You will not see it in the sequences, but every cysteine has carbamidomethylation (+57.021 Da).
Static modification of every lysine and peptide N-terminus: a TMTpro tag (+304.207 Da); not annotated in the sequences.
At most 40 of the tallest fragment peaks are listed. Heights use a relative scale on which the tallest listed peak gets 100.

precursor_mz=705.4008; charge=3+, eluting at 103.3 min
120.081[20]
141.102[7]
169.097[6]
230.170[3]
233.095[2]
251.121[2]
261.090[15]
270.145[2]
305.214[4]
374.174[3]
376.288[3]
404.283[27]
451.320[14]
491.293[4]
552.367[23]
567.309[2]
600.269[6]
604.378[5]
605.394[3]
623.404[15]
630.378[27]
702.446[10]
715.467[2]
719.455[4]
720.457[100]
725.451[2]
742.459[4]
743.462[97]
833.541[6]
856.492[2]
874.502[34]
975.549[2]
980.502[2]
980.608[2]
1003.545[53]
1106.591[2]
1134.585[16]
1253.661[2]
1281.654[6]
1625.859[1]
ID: VPELMEMFLPATK, probability 99%
Modifications: only the fixed ones
Molecular formula: C85[13C]14H162N16[15N]4O25S2
Theoretical neutral mass: 2113.1813 Da
Matched intensity: 95%
Bond coverage: 11 of 12
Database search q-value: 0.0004
Species: Rattus norvegicus
Neutral mass: 2113.181 Da
Fragment annotation:
451.320	y_1
552.367	y_2
623.404	y_3
720.457	y_4
833.541	y_5
980.608	y_6
404.283	b_1
630.378	b_3
743.462	b_4
874.502	b_5
1003.545	b_6
1134.585	b_7
1281.654	b_8
605.394	y_3-H2O
702.446	y_4-H2O
725.451	b_4-H2O
856.492	b_5-H2O
376.288	a_1
715.467	a_4
975.549	a_6
1106.591	a_7
1253.661	a_8
141.102	int(PA-CO)
169.097	int(PA)
233.095	int(ME-CO)
261.090	int(ME)
270.145	int(PAT)
374.174	int(ELM)
600.269	int(PELME)
120.081	imm F
305.214	whole tag

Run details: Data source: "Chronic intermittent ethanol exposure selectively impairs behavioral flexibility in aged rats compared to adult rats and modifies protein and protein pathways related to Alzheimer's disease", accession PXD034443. The specimen is from Rattus norvegicus. Sample conditions: material: hippocampus; time: young adult (8 weeks old at start); tmt mix: ethanol gavage and water gavage rats; fraction: 19. The protein sample was treated with trypsin for digestion. Measured on Q Exactive HF.